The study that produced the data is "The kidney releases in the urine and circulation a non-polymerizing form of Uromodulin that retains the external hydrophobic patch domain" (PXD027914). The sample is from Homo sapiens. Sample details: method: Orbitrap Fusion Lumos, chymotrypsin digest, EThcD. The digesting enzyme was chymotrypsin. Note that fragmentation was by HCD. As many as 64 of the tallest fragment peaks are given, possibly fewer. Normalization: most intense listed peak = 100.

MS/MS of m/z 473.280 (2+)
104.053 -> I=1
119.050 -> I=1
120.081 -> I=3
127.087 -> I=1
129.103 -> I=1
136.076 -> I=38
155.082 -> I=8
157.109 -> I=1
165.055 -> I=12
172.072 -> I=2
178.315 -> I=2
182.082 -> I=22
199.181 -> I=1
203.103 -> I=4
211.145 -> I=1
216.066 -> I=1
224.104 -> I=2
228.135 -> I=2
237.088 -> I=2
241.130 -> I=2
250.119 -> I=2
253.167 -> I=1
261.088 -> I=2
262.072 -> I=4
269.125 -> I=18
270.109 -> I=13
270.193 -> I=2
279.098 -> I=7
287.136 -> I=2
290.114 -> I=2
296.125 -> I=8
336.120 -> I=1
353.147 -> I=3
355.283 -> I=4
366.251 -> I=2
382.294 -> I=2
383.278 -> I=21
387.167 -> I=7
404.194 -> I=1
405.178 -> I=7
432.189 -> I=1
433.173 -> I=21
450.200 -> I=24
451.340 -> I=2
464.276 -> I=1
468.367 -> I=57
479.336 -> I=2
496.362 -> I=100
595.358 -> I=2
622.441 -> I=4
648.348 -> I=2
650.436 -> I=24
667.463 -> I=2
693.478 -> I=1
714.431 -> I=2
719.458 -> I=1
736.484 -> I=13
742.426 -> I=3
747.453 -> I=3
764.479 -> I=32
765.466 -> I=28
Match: RLLIPGNY
Probability correct: 0.99
Modified residues: none
Matched intensity: 78%
Bond coverage: 6 of 7
Organism: Homo sapiens
Precursor neutral mass: 944.545 Da
Fragment ions:
104.053 -> I=1 "?"
119.050 -> I=1 "?"
120.081 -> I=3 "?"
127.087 -> I=1 "int. PG-CO"
129.103 -> I=1 "?"
136.076 -> I=38 "immonium Y"
155.082 -> I=8 "int. PG"
157.109 -> I=1 "?"
165.055 -> I=12 "?"
172.072 -> I=2 "int. GN"
178.315 -> I=2 "?"
182.082 -> I=22 "y1"
199.181 -> I=1 "?"
203.103 -> I=4 "?"
211.145 -> I=1 "int. IP"
216.066 -> I=1 "?"
224.104 -> I=2 "?"
228.135 -> I=2 "?"
237.088 -> I=2 "?"
241.130 -> I=2 "?"
250.119 -> I=2 "?"
253.167 -> I=1 "b2-NH3"
261.088 -> I=2 "?"
262.072 -> I=4 "?"
269.125 -> I=18 "int. PGN"
270.109 -> I=13 "?"
270.193 -> I=2 "b2"
279.098 -> I=7 "y2-NH3"
287.136 -> I=2 "?"
290.114 -> I=2 "?"
296.125 -> I=8 "y2"
336.120 -> I=1 "y3-NH3"
353.147 -> I=3 "y3"
355.283 -> I=4 "a3"
366.251 -> I=2 "b3-NH3"
382.294 -> I=2 "?"
383.278 -> I=21 "b3"
387.167 -> I=7 "?"
404.194 -> I=1 "?"
405.178 -> I=7 "?"
432.189 -> I=1 "y4-H2O"
433.173 -> I=21 "y4-NH3"
450.200 -> I=24 "y4"
451.340 -> I=2 "?"
464.276 -> I=1 "parent-H2O^2"
468.367 -> I=57 "a4"
479.336 -> I=2 "b4-NH3"
496.362 -> I=100 "b4"
595.358 -> I=2 "?"
622.441 -> I=4 "a6"
648.348 -> I=2 "?"
650.436 -> I=24 "b6"
667.463 -> I=2 "?"
693.478 -> I=1 "?"
714.431 -> I=2 "?"
719.458 -> I=1 "?"
736.484 -> I=13 "a7"
742.426 -> I=3 "?"
747.453 -> I=3 "b7-NH3"
764.479 -> I=32 "b7"
765.466 -> I=28 "?"